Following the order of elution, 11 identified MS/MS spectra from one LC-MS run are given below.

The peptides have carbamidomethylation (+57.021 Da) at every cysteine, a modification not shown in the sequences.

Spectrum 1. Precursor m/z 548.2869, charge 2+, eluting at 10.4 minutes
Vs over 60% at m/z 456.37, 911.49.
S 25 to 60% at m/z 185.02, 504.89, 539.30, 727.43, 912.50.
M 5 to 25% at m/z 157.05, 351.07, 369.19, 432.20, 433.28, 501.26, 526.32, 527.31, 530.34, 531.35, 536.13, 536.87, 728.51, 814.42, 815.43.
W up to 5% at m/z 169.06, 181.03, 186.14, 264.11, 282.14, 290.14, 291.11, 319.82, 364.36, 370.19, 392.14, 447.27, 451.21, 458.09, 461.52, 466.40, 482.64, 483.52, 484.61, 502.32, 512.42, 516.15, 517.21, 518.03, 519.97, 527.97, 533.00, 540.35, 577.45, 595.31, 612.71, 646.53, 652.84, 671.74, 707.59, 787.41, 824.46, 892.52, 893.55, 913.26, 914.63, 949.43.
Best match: SPPSPEPLSGK - very high
PTMs: none
Monoisotopic mass: 1094.5608 Da
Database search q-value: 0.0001
From protein: PROP1-like PPR domain-containing protein (TB927.1.2990, Q4GYS4)
Location: 105-115
Neutral mass: 1094.559 Da
Fragment assignments:
157.05: a2
185.02: b2
264.11: b3-H2O
282.14: b3
291.11: y3
351.07: b4-H2O
364.36: y7++
369.19: b4
370.19: b4 iso1
456.37: y9++
501.26: y5
502.32: y5 iso1
504.89: y10++
539.30: parent-H2O++
595.31: b6
727.43: y7
728.51: y7 iso1
787.41: b8-H2O
814.42: y8
815.43: y8 iso1
892.52: b9
893.55: y9-H2O
911.49: y9
912.50: y9 iso1
949.43: b10

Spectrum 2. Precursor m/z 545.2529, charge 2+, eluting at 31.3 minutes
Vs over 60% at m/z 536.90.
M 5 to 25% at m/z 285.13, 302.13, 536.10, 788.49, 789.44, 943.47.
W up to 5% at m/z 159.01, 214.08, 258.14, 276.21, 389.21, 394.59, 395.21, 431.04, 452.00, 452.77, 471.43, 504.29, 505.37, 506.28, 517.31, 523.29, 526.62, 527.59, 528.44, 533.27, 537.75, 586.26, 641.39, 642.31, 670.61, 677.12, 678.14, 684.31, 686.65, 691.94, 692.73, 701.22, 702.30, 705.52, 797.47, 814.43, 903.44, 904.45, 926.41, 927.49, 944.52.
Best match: WDFHDIEK - very high
PTMs: none
Monoisotopic mass: 1088.4927 Da
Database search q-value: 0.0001
From protein: Uncharacterized protein (Tb11.02.3180, Q385L8)
Location: 795-802
Neutral mass: 1088.491 Da
Fragment assignments:
302.13: b2
389.21: y3
504.29: y4
536.10: parent-H2O++
641.39: y5
642.31: y5 iso1
701.22: b5
702.30: b5 iso1
788.49: y6
789.44: y6 iso1
903.44: y7
904.45: y7 iso1
926.41: b7-NH3
927.49: b7-NH3 iso1
943.47: b7
944.52: b7 iso1

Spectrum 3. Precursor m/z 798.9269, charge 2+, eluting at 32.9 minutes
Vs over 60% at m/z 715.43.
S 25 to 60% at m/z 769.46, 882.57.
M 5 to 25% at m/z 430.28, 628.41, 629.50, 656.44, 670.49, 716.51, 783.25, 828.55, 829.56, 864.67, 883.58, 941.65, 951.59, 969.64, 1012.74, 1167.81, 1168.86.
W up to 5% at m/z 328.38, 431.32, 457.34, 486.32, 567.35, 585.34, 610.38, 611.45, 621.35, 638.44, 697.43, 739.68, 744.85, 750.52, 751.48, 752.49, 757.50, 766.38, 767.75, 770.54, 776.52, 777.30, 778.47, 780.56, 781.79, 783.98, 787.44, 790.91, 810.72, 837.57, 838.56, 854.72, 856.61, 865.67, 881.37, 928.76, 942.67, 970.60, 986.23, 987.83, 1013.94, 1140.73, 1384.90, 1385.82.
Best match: VIDEQALISPTPGEK - very high
PTMs: none
Monoisotopic mass: 1595.8407 Da
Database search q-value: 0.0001
From protein: Uncharacterized protein (Tb07.28B13.550, Q57WG6)
Location: 107-121
Neutral mass: 1595.839 Da
Fragment assignments:
430.28: y4
431.32: y4 iso1
610.38: y6-H2O
628.41: y6
629.50: y6 iso1
656.44: b6
697.43: y7-H2O
715.43: y7
716.51: y7 iso1
751.48: b7-H2O
769.46: b7
770.54: b7 iso1
828.55: y8
829.56: y8 iso1
864.67: b8-H2O
882.57: b8
883.58: b8 iso1
941.65: y9
942.67: y9 iso1
951.59: b9-H2O
969.64: b9
970.60: b9 iso1
1012.74: y10
1013.94: y10 iso1
1167.81: b11
1168.86: b11 iso1

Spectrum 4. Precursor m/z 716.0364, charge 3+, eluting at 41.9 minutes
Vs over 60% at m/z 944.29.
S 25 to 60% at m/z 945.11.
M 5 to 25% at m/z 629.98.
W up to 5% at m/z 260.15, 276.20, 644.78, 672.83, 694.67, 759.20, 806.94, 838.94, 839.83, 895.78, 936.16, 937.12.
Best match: MKPLCWGRPEYPLLETR - high
PTMs: only the fixed ones
Monoisotopic mass: 2145.0863 Da
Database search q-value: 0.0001
From protein: Ribosomal protein L11, putative (30M24.135, Q586R9)
Location: 160-176
Neutral mass: 2145.087 Da
Fragment assignments:
260.15: b2
276.20: y2
629.98: y15+++
759.20: y12++
838.94: y13++
936.16: b15++
944.29: y15++

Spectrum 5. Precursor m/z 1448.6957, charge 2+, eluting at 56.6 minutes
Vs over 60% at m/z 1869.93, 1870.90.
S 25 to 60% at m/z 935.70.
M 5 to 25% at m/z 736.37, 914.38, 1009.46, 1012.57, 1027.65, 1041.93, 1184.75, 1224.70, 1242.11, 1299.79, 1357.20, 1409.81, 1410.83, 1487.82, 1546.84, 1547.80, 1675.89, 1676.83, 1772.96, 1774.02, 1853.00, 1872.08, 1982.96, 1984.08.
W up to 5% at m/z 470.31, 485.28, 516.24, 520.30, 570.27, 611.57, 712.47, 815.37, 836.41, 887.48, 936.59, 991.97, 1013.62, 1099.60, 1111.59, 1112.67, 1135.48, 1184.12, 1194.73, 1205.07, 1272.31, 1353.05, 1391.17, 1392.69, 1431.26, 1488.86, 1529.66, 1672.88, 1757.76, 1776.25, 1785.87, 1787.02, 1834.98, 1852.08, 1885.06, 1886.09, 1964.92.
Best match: LADDDVADVLPPEHGQLVYLSEDETR - very high
PTMs: none
Monoisotopic mass: 2895.3774 Da
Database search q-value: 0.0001
From protein: RESC1/2 CYTH-like domain-containing protein (Tb07.22O10.680, Q57XL7)
Location: 364-389
Neutral mass: 2895.377 Da
Fragment assignments:
520.30: y4
736.37: y6
815.37: b8
914.38: b9
935.70: y16++
1009.46: b10-H2O
1012.57: y8
1013.62: y8 iso1
1027.65: b10
1111.59: y9
1112.67: y9 iso1
1184.12: y21++
1224.70: y10
1409.81: y12
1410.83: y12 iso1
1487.82: b14
1488.86: b14 iso1
1546.84: y13
1547.80: y13 iso1
1672.88: b16
1675.89: y14
1676.83: y14 iso1
1772.96: y15
1774.02: y15 iso1
1785.87: b17
1852.08: y16-H2O
1853.00: y16-NH3
1869.93: y16
1870.90: y16 iso1
1885.06: b18
1886.09: b18 iso1
1982.96: y17
1984.08: y17 iso1

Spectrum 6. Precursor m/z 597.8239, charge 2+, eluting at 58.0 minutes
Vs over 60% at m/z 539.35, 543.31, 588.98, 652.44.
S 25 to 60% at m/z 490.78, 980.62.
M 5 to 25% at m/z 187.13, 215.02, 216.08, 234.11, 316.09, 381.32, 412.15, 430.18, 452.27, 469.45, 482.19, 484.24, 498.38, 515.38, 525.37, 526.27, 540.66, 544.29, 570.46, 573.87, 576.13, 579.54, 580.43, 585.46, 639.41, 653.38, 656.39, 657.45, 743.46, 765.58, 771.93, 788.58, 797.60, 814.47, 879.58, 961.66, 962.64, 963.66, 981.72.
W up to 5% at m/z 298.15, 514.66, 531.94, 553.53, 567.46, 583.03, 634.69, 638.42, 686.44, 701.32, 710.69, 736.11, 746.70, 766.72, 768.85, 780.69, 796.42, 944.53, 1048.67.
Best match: DVTNIISAFSK - very high
PTMs: none
Monoisotopic mass: 1193.6292 Da
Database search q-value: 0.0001
From protein: RNA-editing substrate-binding complex 6 protein domain-containing protein (Tb05.26K5.120, Q57ZX7)
Location: 184-194
Neutral mass: 1193.633 Da
Fragment assignments:
187.13: a2
215.02: b2
234.11: y2
298.15: b3-H2O
316.09: b3
381.32: y3
412.15: b4-H2O
430.18: b4
452.27: y4
490.78: y9++
515.38: a5
525.37: b5-H2O
526.27: b5-NH3
539.35: y5
540.66: y10++
543.31: b5
544.29: b5 iso1
588.98: parent-H2O++
638.42: b6-H2O
639.41: b6-NH3
652.44: y6
653.38: y6 iso1
656.39: b6
657.45: b6 iso1
743.46: b7
765.58: y7
766.72: y7 iso1
796.42: b8-H2O
814.47: b8
879.58: y8
944.53: b9-NH3
961.66: b9
963.66: y9-NH3
980.62: y9
981.72: y9 iso1
1048.67: b10

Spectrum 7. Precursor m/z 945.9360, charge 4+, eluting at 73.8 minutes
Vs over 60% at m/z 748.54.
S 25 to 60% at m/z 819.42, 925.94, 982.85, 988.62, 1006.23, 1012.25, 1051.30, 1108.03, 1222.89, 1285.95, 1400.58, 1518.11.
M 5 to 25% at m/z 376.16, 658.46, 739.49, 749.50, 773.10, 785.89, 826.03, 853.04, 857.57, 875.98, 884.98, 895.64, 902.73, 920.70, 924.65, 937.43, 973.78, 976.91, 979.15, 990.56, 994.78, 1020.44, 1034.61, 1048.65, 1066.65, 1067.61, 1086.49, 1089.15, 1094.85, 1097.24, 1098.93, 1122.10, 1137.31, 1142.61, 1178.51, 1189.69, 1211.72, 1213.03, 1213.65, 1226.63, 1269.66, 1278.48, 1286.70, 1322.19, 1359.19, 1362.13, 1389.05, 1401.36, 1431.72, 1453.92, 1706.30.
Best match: DFKPFDGISGFPNVETDRFANSLDEYAPYDPEK - high
PTMs: none
Monoisotopic mass: 3779.7268 Da
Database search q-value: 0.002
From protein: Small ribosomal subunit protein mS29 (Tb06.3A7.780, Q585C2)
Location: 360-392
Neutral mass: 3779.715 Da
Fragment assignments:
376.16: b6++
748.54: y6
749.50: y6 iso1
819.42: y7
826.03: b15++
920.70: b8
982.85: y8
988.62: b26+++
990.56: b9-NH3
1012.25: b18++ or b27+++
1098.93: y29+++ or b29+++
1137.31: b30+++
1178.51: b21++
1211.72: b11
1222.89: y32+++
1226.63: y10
1278.48: b23++
1285.95: y22++
1359.19: y23++
1400.58: b25++

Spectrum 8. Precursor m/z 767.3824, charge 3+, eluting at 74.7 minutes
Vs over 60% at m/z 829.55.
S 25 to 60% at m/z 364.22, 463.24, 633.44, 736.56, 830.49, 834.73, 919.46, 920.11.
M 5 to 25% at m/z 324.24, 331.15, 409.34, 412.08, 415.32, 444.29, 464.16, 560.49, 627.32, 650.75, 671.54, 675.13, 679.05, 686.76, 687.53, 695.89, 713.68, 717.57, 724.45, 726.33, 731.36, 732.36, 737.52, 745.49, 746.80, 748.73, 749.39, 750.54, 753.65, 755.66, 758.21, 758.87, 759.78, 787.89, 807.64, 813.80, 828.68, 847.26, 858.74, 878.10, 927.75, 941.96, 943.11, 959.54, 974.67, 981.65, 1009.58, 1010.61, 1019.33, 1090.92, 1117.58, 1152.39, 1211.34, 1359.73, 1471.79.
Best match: SYLVPDQMFYNIPVPPEYK - high
PTMs: none
Monoisotopic mass: 2299.1235 Da
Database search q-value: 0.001
From protein: Uncharacterized protein (Tb10.26.0600, Q389K5)
Location: 55-73
Neutral mass: 2299.125 Da
Fragment assignments:
364.22: b3
415.32: y7++
463.24: b4
464.16: b4 iso1
560.49: b5
633.44: y5
675.13: y11-H2O++
736.56: b12++
749.39: y12++
813.80: y13++
829.55: y7
830.49: y7 iso1
834.73: b14++
919.46: y15++
1471.79: b12

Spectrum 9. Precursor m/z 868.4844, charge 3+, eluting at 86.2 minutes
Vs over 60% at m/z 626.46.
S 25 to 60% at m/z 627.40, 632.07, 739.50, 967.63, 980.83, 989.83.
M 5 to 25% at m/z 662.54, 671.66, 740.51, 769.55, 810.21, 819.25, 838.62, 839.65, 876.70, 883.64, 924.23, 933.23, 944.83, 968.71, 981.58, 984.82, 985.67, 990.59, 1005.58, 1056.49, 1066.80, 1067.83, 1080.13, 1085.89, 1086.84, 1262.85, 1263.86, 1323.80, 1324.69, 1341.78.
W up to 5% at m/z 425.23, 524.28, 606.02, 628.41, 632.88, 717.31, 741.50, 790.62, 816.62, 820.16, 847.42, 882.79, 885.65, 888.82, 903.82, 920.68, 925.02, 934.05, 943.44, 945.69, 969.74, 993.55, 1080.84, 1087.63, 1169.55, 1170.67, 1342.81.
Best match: EIHSFAEEILTAPVVEVLPAAVLR - high
PTMs: none
Monoisotopic mass: 2602.4370 Da
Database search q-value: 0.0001
From protein: DRBM domain-containing protein (Tb03.28C22.80, Q57WD9)
Location: 1082-1105
Neutral mass: 2602.431 Da
Fragment assignments:
626.46: y6
627.40: y6 iso1
632.07: y12++
662.54: b12-H2O++
739.50: y7
740.51: y7 iso1
769.55: b14++
838.62: y8
839.65: y8 iso1
883.64: b16++
924.23: b17-H2O++
933.23: b17++
943.44: b8
967.63: y9
968.71: y9 iso1
980.83: b18-H2O++
989.83: b18++
1056.49: b9
1066.80: y10
1067.83: y10 iso1
1169.55: b10
1170.67: b10 iso1
1262.85: y12
1263.86: y12 iso1
1323.80: b12-H2O
1324.69: b12-H2O iso1
1341.78: b12
1342.81: b12 iso1

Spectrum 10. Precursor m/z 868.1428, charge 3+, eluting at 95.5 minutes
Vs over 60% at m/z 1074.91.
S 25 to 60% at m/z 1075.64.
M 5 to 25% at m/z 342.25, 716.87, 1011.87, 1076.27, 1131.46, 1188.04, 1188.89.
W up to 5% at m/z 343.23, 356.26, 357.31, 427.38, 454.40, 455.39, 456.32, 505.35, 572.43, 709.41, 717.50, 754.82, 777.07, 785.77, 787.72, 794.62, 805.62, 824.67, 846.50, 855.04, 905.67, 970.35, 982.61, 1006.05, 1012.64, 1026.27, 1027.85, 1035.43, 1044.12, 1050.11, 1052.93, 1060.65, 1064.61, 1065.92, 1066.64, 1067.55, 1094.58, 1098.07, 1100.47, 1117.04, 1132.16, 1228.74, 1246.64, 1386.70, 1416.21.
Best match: VELLPLEGWIESLDVVTHPLTNK - high
PTMs: none
Monoisotopic mass: 2601.4054 Da
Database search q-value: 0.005
From protein: Uncharacterized protein (Tb05.6E7.850, Q57U79)
Location: 271-293
Neutral mass: 2601.407 Da
Fragment assignments:
342.25: b3
427.38: a4
455.39: b4
716.87: y19+++
754.82: y20+++
1026.27: y18++
1074.91: y19++
1131.46: y20++
1188.04: y21++

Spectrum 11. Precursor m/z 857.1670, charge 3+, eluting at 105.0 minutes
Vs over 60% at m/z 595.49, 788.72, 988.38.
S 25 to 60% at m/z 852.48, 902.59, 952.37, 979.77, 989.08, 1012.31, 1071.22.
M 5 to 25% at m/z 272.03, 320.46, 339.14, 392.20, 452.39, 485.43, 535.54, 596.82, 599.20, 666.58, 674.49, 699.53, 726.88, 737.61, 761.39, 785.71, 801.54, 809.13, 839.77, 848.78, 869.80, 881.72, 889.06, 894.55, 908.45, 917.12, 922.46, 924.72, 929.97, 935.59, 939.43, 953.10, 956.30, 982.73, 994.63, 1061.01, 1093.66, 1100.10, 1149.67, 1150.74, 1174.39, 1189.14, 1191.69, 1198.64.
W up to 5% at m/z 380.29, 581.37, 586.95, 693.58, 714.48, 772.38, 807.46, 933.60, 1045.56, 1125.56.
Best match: VVPGVGALNVESLLQVAADAAPLLPR - high
PTMs: none
Monoisotopic mass: 2568.4639 Da
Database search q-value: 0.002
From protein: Uncharacterized protein (Tb07.33N13.330, Q582L8)
Location: 965-990
Neutral mass: 2568.479 Da
Fragment assignments:
272.03: y2
452.39: b5
595.49: y5
666.58: y6
693.58: b8
737.61: y7
788.72: b16++
807.46: b9
852.48: y8
917.12: b19++
939.43: y18++
988.38: b21++
994.63: y10
1093.66: y11
1149.67: b24++
1198.64: b25++

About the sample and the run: Sample source (organism): Trypanosoma brucei brucei TREU927. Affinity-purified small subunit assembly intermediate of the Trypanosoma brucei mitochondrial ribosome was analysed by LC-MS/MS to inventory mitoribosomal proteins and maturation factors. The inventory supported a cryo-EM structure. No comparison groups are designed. Sample conditions: strain: TREU927; material: affinity-purified mitoribosomal small subunit assembly intermediate. The proteins underwent trypsin digestion. The measurements were made on LTQ Orbitrap Elite. Fragment tolerance: 0.5 m/z.